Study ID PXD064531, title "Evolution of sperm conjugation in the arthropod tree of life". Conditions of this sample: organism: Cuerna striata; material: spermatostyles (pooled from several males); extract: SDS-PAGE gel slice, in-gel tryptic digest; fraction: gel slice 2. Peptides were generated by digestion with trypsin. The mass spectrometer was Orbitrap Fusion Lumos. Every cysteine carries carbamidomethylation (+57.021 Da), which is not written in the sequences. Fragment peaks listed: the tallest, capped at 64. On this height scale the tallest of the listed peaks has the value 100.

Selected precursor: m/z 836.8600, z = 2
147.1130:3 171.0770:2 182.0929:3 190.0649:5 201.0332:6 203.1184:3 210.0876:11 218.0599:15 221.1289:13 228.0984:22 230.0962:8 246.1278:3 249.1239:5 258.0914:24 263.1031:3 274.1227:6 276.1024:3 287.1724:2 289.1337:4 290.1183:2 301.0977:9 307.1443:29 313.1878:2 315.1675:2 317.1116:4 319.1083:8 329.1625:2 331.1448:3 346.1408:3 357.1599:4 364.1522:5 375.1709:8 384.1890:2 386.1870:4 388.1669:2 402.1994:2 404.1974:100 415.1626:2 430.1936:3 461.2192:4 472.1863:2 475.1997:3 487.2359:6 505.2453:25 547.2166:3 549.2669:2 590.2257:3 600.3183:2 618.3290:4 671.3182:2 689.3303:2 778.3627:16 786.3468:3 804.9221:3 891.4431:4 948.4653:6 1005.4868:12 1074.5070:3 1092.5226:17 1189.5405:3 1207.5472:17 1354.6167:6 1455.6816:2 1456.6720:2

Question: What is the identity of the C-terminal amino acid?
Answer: Lysine, written K.

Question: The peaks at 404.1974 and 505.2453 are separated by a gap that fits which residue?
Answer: Subtraction gives 101.0479, which matches the residue mass of threonine (T) (101.0477).

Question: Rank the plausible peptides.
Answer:
* GCTFDSGGICLTPCK, 99%

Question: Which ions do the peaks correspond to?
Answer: 147.1130 = y1, 190.0649 = a2, 218.0599 = b2, 221.1289 = int(TF-28), 230.0962 = int(PC-28), 246.1278 = int(IC-28), 249.1239 = int(TF), 258.0914 = int(PC), 263.1031 = int(FD), 274.1227 = int(IC), 289.1337 = y2-18, 290.1183 = y2-17, 301.0977 = b3-18, 307.1443 = y2, 315.1675 = int(SGGI), 317.1116 = int(DSGG), 319.1083 = b3, 331.1448 = int(GIC), 346.1408 = int(TFD-18), 357.1599 = int(CLT-18), 364.1522 = int(TFD), 375.1709 = int(CLT), 386.1870 = y3-18, 388.1669 = int(GGIC), 404.1974 = y3, 487.2359 = y4-18, 505.2453 = y4, 600.3183 = y5-18, 618.3290 = y5, 778.3627 = y6, 891.4431 = y7, 948.4653 = y8, 1005.4868 = y9, 1074.5070 = y10-18, 1092.5226 = y10, 1189.5405 = y11-18, 1207.5472 = y11, 1354.6167 = y12

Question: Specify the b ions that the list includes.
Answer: b2 and b3.

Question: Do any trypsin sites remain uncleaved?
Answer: Missed cleavages: none.

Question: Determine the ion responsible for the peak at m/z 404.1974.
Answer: The ion at m/z 404.1974 is y3, corresponding to the last 3 residues (PCK), charge 1+.

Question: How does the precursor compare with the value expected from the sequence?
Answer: The m/z calculates to 836.8600, so the error is 0.0 ppm.